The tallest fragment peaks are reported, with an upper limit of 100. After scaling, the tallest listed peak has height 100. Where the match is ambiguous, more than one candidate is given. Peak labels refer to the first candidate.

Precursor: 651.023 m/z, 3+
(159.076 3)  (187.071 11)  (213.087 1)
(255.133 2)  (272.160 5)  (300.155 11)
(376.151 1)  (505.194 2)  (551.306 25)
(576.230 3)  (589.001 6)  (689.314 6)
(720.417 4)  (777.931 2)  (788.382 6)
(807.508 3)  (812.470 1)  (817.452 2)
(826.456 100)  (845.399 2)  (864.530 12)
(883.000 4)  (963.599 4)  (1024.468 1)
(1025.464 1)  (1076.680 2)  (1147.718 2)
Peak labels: 807.508 = y7, 864.530 = y8 +G, 963.599 = y9 +V, 1076.680 = y10 +L, 1147.718 = y11 +A, 720.417 = y13++ +YE, 777.931 = y14++ +D, 826.456 = y15++ +P, 551.306 = y15+++, 883.000 = y16++ +I, 589.001 = y16+++, 187.071 = b2 +DA, 300.155 = b3 +I, 817.452 = y15-H2O++, 159.076 = a2, 272.160 = a3, 213.087 = int PD, 376.151 = int PDY, 505.194 = int PDYE, 576.230 = int PDYEA, 689.314 = int PDYEAL
Leading candidate: DAIPDYEALVGPLHSLLK
ID confidence: secure, 99%
Molecular formula: C90H143N21O27; Theoretical neutral mass: 1950.0462 Da; Backbone bonds with an ion: 9 of 17; Neutral mass: 1950.047 Da; Order taken from the database: D1-A2, Y6-E7, P12-K18

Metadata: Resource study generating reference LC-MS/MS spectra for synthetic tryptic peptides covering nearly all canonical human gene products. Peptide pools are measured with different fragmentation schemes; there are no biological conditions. Ions fragmented via HCD. Sample: chemically synthesised peptides.